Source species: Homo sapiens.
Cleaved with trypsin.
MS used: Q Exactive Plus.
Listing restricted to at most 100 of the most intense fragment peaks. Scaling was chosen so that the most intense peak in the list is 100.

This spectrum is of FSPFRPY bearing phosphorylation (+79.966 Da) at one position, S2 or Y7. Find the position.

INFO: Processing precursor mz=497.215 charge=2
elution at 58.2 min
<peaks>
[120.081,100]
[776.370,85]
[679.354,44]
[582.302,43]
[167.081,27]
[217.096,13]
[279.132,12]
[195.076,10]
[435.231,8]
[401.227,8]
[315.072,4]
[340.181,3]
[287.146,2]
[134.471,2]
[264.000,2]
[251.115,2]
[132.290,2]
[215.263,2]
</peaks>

The modification is assigned to S2: FS(+79.97)PFRPY. S2 fits y2 at 279.132, y4 at 582.302 and y5 at 679.354; the alternative, Y7, fails to.

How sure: confident
Labelled peaks: F immonium = 120.081 | b2-H3PO4 = 217.096 | y2 = 279.132 | b2 = 315.072 | y5 2+ = 340.181 | int(PFR) = 401.227 | y3 = 435.231 | y4 = 582.302 | y5 = 679.354